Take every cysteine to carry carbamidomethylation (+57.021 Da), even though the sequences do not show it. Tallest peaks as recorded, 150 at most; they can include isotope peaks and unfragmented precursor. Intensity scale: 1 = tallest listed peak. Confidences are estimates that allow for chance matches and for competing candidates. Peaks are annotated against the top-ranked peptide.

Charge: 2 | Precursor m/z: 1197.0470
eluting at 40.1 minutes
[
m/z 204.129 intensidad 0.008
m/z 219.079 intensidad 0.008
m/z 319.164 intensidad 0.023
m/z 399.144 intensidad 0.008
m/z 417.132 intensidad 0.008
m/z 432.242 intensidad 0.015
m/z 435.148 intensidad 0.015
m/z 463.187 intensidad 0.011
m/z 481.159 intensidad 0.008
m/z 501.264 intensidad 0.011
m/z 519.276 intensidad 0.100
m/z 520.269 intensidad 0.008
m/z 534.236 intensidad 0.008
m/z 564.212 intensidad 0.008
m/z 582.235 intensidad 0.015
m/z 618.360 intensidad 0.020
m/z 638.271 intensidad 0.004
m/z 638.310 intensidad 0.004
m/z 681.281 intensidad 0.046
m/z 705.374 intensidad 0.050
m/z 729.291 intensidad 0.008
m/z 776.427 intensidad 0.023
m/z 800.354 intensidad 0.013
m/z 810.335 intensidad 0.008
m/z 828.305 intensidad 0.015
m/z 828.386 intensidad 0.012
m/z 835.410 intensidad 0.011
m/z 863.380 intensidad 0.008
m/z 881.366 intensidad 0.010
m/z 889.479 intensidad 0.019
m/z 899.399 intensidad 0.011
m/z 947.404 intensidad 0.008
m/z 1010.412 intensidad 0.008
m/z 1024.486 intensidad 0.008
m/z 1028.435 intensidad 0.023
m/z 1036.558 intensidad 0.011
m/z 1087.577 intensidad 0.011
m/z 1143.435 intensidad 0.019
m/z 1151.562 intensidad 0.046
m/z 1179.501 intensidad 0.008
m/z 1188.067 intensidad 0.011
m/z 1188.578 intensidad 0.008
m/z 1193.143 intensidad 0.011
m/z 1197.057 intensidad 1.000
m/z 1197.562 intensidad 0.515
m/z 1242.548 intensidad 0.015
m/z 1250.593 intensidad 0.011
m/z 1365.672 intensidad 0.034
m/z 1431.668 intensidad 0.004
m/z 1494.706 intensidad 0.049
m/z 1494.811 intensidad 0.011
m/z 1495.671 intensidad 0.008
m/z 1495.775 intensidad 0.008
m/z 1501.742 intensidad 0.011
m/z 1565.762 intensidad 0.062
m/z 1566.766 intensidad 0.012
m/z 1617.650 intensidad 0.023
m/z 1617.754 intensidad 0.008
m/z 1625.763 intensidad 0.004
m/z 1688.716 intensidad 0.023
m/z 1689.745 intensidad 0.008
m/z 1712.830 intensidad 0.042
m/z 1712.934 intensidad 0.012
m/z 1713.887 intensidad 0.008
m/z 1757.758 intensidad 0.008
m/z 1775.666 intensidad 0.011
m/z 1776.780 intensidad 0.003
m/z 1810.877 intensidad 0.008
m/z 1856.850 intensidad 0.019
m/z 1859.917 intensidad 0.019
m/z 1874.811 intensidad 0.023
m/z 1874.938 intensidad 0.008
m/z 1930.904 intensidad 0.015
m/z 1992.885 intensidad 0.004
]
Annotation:
m/z 319.164: y3
m/z 432.242: y4
m/z 519.276: y5
m/z 705.374: y7
m/z 776.427: y8
m/z 1151.562: y11
m/z 1365.672: y13
m/z 1494.706: y14
m/z 1565.762: y15
m/z 1712.830: y16
m/z 1930.904: y18
m/z 463.187: b4
m/z 681.281: b6
m/z 899.399: b8
m/z 1028.435: b9
m/z 1242.548: b11
m/z 1617.650: b14
m/z 1688.716: b15
m/z 1874.811: b17
m/z 501.264: y5-H2O
m/z 1501.742: y15-CH4SO
m/z 810.335: b7-H2O
m/z 1010.412: b9-H2O
m/z 1757.758: b16-H2O
m/z 1188.067: precursor-H2O^2
m/z 219.079: internal-M[+15.9949]A
m/z 1188.578: precursor-H2O^2+i
m/z 1566.766: y15+i
First choice: VTDM[+15.9949]AFFAEDVDM[+15.9949]LASVSLDGK 99%
Monoisotopic mass: 2392.0814 Da
Precursor mass error: -0.8 ppm
Cleavages seen: 11 of 21
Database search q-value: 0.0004
Observed mass: 2392.079 Da

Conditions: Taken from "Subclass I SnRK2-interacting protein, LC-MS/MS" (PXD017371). The sample is from Arabidopsis thaliana. Co-IP with anti-GFP MicroBeads, in-gel Trypsin/Lys-C digestion, GL-Tip SDB/GC desalting; nanoLC (C18 monolithic column) with TripleTOF 5600, top 20 data-dependent MS/MS. Sample conditions: material: seedlings, GFP immunoprecipitate; extract: anti-GFP co-immunoprecipitation. Digestion protease: trypsin. Instrument for these spectra: TripleTOF 5600.